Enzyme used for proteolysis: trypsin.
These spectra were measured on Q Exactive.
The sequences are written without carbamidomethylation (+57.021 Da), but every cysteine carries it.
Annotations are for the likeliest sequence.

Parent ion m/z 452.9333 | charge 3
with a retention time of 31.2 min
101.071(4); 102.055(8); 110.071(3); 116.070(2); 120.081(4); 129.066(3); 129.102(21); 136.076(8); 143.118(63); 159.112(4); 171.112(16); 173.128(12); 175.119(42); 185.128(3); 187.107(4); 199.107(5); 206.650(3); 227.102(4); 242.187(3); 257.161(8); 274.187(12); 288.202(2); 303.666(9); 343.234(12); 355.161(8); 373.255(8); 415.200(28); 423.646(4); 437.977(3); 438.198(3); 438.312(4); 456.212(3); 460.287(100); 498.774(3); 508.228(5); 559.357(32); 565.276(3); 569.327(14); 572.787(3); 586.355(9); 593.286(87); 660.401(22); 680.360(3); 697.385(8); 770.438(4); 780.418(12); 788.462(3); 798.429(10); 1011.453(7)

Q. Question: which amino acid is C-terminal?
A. The residue is arginine (R).

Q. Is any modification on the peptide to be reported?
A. Negative.

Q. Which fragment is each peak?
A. 175.119 y(1) +R, 274.187 y(2) +V, 373.255 y(3) +V, 460.287 y(4) +S, 559.357 y(5) +V, 660.401 y(6) +T, 788.462 y(7) +Q, 242.187 b(2) +KL, 343.234 b(3) +T, 569.327 b(5) +PE, 697.385 b(6) +Q, 798.429 b(7) +T, 257.161 y(2)-NH3, 498.774 y(9)-H2O^2, 680.360 b(6)-NH3, 780.418 b(7)-H2O, 770.438 a(7), 159.112 int VS-CO, 171.112 int TP-CO, 187.107 int VS, 199.107 int TP, 227.102 int PE, 355.161 int PEQ, 101.071 imm Q, 102.055 imm E

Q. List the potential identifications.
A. KLTPEQTVSVVR (secure, 99%)

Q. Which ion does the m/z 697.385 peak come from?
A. It is b(6) at m/z 697.385: the first 6 residues (KLTPEQ), charge 1+.